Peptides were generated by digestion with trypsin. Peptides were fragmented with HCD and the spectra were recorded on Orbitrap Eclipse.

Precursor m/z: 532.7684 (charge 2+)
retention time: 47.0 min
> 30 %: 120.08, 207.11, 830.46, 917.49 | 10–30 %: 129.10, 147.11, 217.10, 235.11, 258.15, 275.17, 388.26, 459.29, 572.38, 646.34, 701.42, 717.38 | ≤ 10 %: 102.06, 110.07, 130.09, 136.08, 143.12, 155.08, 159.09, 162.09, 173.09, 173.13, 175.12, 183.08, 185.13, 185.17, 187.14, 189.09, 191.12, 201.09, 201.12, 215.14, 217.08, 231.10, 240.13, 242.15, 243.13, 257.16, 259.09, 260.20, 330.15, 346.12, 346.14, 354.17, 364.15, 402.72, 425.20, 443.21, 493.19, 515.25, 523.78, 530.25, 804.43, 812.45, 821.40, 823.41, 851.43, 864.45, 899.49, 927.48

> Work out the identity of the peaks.
y1	147.11
y2	260.20
y6	646.34
y7	717.38
y8	864.45
b2	201.09
y1-H2O	129.10
y1-NH3	130.09
b2-H2O	183.08
b3-H2O	330.15
a1	102.06
a2	173.09
internal DDVI	443.21
immonium F	120.08

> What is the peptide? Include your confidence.
EAFAGDDVIK
Conf.: very strong
Looks chimeric with: FSEEIALQK, charge 2, m/z 532.79; its peaks: b2 235.11, y2 275.17, b3 364.15, y3 388.26, y4 459.29, b4 493.19, y5 572.38, y6 701.42, y7 830.46, y8 917.49